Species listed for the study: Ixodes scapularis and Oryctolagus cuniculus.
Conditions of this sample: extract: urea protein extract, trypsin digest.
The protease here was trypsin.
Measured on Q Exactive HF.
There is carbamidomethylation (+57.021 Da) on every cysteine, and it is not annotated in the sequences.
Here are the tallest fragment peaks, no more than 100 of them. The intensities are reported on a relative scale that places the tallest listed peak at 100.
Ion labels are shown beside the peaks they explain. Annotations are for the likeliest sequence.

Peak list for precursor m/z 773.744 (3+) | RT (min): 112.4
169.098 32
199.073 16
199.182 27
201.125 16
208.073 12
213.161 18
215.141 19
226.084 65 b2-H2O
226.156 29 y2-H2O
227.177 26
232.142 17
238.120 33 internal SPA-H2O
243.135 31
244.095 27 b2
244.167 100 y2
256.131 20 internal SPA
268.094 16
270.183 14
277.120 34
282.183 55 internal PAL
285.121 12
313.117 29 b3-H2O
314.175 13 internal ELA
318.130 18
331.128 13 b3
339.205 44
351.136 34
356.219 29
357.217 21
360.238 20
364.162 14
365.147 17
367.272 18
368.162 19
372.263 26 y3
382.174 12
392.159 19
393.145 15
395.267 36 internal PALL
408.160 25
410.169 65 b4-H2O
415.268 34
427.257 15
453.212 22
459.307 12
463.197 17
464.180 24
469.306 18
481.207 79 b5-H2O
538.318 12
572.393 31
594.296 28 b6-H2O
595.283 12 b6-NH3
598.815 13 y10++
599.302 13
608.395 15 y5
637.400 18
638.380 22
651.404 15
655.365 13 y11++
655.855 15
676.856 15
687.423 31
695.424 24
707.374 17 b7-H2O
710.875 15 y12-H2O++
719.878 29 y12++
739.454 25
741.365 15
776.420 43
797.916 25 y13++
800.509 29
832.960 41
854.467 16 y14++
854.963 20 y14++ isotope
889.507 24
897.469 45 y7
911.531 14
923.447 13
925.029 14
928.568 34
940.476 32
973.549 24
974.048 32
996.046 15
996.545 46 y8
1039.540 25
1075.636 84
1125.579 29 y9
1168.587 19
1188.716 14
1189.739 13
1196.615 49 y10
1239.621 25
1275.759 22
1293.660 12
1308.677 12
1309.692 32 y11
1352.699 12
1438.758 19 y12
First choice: ENSPALLRELAEVCEHVKPK
Confidence: medium
Other contenders: none found
Measured neutral mass: 2318.210 Da